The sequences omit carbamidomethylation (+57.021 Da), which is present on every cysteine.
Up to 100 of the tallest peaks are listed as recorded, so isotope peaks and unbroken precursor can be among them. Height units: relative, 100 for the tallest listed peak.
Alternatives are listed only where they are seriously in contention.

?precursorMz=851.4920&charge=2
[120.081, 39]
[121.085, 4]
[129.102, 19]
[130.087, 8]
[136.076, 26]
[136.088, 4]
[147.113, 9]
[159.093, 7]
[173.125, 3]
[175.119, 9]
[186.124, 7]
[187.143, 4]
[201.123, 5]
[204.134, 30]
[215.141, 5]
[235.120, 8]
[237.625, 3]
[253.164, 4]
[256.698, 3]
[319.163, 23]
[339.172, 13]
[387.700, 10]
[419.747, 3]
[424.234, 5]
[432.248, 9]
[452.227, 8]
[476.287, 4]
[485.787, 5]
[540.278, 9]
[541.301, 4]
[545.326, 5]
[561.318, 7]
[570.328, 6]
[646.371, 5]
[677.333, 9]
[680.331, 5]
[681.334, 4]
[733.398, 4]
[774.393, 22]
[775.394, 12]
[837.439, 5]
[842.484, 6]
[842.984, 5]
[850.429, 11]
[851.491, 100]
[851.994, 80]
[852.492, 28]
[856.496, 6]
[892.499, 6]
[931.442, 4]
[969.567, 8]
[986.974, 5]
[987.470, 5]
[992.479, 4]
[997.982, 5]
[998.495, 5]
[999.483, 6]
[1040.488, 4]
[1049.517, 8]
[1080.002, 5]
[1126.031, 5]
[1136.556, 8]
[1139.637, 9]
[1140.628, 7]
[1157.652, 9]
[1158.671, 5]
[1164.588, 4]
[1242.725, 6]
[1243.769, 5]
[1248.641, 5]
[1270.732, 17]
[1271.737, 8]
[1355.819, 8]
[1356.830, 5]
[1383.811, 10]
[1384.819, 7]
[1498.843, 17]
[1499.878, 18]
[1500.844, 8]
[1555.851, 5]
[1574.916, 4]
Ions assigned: precursor++ (851.491), precursor++ iso1 (851.994), y2+ (204.134), precursor++ iso2 (852.492), y3+ (319.163), y1-H2O+ (129.102), b12+ (1270.732), b14+ (1498.843), b13+ (1383.811), y4+ (432.248), b11+ (1157.652), y1+ (147.113), b11-H2O+ (1139.637), a13+ (1355.819), b12+ iso1 (1271.737), b9+ (969.567), y1-NH3+ (130.087), b13+ iso1 (1384.819), y2-H2O+ (186.124), b8+ (856.496), precursor-H2O++ (842.484), b11-H2O++ (570.328), y12-H2O+ (1242.725), b15+ (1555.851), b4-H2O+ (424.234), precursor-H2O++ iso1 (842.984), y6+ (646.371), a13+ iso1 (1356.830), y5+ (545.326), b2-NH3+ (253.164), b9-H2O++ (476.287), y7+ (733.398), b5+ (541.301), b8-H2O++ (419.747)
Peptide matches:
1) LRDGVTLTLSTLIDGK 0.99
Modifications: none
Formula: C74H132N20O25
Theoretical neutral mass: 1700.9672 Da
Explained intensity: 57%
Bond coverage: 9 of 15
Measured neutral mass: 1700.969 Da

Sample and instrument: Proteins were subjected to digestion with trypsin. The spectra were recorded on Q Exactive HF.